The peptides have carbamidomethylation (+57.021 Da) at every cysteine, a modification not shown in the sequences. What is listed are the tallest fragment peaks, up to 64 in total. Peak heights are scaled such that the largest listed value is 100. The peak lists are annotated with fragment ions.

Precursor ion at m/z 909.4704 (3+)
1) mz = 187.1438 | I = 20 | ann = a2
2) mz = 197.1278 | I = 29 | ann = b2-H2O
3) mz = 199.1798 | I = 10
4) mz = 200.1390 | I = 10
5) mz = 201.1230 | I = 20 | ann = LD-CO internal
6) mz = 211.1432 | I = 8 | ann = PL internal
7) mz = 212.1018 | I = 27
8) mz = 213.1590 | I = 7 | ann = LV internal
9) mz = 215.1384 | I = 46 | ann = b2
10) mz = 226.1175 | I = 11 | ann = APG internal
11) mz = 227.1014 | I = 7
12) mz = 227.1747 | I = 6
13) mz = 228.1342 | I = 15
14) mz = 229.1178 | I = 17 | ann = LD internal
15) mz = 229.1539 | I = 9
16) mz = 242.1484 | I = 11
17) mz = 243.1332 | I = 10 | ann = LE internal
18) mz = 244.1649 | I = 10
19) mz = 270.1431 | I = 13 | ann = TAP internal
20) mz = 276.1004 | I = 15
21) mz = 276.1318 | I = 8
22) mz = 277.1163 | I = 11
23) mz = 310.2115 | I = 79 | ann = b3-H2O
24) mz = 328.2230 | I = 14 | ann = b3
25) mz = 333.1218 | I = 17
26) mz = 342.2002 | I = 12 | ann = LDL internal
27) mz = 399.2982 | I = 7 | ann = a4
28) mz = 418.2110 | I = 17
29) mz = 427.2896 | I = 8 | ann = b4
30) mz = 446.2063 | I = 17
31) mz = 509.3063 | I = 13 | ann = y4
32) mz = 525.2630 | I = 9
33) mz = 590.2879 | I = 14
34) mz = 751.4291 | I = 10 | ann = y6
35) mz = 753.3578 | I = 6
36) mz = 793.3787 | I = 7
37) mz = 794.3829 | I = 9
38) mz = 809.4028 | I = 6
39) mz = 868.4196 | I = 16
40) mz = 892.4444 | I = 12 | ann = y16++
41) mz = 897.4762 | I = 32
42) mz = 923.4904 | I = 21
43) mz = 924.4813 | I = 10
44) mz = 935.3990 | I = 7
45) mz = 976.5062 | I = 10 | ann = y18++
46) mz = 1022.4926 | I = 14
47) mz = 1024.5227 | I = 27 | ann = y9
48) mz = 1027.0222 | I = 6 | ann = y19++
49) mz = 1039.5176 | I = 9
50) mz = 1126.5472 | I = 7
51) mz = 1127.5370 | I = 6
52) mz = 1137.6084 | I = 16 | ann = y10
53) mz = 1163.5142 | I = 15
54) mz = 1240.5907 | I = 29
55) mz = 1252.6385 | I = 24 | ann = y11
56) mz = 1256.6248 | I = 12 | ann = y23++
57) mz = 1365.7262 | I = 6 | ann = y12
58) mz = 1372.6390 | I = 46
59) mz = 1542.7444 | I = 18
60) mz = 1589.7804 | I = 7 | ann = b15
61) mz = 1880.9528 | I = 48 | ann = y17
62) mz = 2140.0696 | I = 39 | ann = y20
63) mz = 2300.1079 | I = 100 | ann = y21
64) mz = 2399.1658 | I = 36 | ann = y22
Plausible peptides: {"LTLVCSTAPGPLELDLTGDLESFKK plus a sodium ion in place of a proton (+21.982 Da), site not determined": 0.90}
Taxon: Mus musculus
Measured neutral mass: 2725.389 Da

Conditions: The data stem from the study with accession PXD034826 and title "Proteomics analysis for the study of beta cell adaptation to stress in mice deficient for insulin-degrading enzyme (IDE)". In terms of species, the sample is from Mus musculus. Sample conditions: strain: NOD; material: pancreatic islets. Enzyme: trypsin. Instrument | timsTOF. Peaks come from MaxQuant's processed lists, in which most multiply charged fragments are given as 1+.